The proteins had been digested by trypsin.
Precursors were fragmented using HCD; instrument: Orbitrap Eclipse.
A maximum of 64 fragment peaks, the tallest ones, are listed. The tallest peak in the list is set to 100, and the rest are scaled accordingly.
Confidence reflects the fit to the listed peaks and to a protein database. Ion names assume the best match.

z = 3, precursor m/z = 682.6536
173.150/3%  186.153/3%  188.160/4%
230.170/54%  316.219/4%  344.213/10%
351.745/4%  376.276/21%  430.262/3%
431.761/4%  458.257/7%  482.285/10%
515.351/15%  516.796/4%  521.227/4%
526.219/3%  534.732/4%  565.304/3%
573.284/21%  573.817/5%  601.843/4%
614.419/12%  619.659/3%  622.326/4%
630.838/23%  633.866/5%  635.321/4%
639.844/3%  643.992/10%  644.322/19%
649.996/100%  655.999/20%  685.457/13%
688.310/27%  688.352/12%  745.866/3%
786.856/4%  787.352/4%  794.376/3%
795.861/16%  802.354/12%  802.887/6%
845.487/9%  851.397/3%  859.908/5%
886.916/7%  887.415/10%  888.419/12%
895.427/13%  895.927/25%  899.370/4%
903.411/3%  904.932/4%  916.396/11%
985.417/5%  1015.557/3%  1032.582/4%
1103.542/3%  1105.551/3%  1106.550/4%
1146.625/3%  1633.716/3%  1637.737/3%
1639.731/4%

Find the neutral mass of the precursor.
Mass (neutral) 2044.939 Da, computed as (m/z − 1.00728) × 3.

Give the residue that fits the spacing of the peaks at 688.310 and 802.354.
It works out to 114.044, which fits asparagine (N) (residue mass 114.043).

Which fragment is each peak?
  376.28 y1 +K[+229.1629]
  351.75 y4 2+ +AVR
  431.76 y5 2+ +C[+57.0215]
  482.29 y6 2+ +T
  344.21 b1 +[+229.1629]-N
  458.26 b2 +N
  573.28 b3 +D
  688.31 b4 +D
  802.35 b5 +N
  916.40 b6 +N
  515.35 y2-NH3
  614.42 y3-NH3
  685.46 y4-NH3
  845.49 y5-NH3
  1032.58 y7-H3PO4
  516.80 y7-H3PO4 2+
  1146.63 y8-H3PO4
  573.82 y8-H3PO4 2+
  630.84 y9-H3PO4 2+
  688.35 y10-H3PO4 2+
  745.87 y11-H3PO4 2+
  802.89 y12-H3PO4 2+
  899.37 b6-NH3
  985.42 b7-H3PO4
  786.86 b12-H3PO4 2+
  316.22 a1
  430.26 a2
  650.00 precursor-H3PO4 3+
  230.17 cleaved tag
  787.35 b12-H3PO4 2+ iso1

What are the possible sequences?
[+229.1629]-NNDDNNS[+79.9663]TC[+57.0215]AVRK[+229.1629]
Probability: 0.98

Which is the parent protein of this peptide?
Regulator of chromosome condensation, putative (PF3D7_0418600, Q8I1Q1), residues 1695 to 1707.

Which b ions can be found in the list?
b1, b2, b3, b4, b5 and b6.

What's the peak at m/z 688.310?
The identity of the m/z 688.310 peak is b4: the first 4 residues (NNDD), charge 1+.